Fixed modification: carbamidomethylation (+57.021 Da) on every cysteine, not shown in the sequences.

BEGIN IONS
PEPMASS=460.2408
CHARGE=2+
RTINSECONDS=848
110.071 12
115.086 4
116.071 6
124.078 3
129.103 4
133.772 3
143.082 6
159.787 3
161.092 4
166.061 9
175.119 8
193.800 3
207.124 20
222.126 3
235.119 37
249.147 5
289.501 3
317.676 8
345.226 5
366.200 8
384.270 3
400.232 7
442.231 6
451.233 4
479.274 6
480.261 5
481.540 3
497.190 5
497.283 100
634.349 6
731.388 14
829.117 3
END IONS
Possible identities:
  STPHPPGAR (prob. 0.99)
Mods: none
Elemental formula: C39H62N14O12
Calculated mass: 918.4672 Da
Matched intensity: 76%
Cleavages seen: 5 of 8
From protein: Glutaminyl-peptide cyclotransferase (QPCT, Q16769)
Protein's organism: Homo sapiens
Specificity: one end was not made by the enzyme
Ion assignments: [(497.28, "y5"), (235.12, "int. PH"), (207.12, "int. PH-CO"), (731.39, "y7"), (110.07, "H immonium"), (366.20, "y7++"), (317.68, "y6++"), (175.12, "y1"), (400.23, "y4"), (634.35, "y6"), (249.15, "y5++"), (480.26, "y5-NH3"), (161.09, "a2"), (451.23, "precursor-H2O++")]

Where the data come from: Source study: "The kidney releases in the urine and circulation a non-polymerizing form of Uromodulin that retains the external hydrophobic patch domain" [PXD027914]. Organism(s): Homo sapiens. Experimental condition: material: urine; method: Orbitrap Exploris 480, FAIMS 3 compensation voltages, 180 min gradient. The digestion used trypsin. Fragmentation mode: HCD.